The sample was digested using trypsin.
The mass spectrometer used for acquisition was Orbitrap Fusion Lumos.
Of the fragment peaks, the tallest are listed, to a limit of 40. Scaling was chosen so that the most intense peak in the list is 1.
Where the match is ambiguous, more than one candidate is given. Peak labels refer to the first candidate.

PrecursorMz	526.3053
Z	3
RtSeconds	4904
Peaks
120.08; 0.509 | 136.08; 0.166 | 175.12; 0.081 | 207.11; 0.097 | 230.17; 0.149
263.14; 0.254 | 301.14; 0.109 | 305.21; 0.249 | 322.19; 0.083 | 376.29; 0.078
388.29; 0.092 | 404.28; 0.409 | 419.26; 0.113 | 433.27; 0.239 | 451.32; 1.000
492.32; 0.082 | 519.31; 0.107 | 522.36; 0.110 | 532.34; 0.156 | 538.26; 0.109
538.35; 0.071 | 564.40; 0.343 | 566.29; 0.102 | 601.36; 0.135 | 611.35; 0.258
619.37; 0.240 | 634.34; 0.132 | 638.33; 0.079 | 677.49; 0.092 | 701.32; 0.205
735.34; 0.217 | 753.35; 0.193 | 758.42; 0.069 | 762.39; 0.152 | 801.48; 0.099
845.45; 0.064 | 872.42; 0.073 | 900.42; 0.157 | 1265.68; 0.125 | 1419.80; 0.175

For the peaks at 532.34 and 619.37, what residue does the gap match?
Here the gap is 87.03, a match for serine (S) with its residue mass of 87.03.

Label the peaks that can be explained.
451.32 = y1+ +K(tmtpro), 611.35 = y2+ +C(cam), 758.42 = y3+ +F, 845.45 = y4+ +S, 433.27 = b1+ +(tmtpro)-Q, 532.34 = b2+ +V, 619.37 = b3+ +S, 601.36 = b3-H2O+, 801.48 = b5-H2O+, 120.08 = imm F, 305.21 = intact tag

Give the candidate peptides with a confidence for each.
(tmtpro)-QVSISFC(cam)K(tmtpro)
Assignment confidence: 99%

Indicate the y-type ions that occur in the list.
y1, y2, y3 and y4.

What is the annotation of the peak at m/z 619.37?
Ion b3+ is the peak at m/z 619.37: the first 3 residues (QVS), charge 1+.

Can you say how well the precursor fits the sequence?
The m/z calculates to 526.3053, so the error is 0.0 ppm.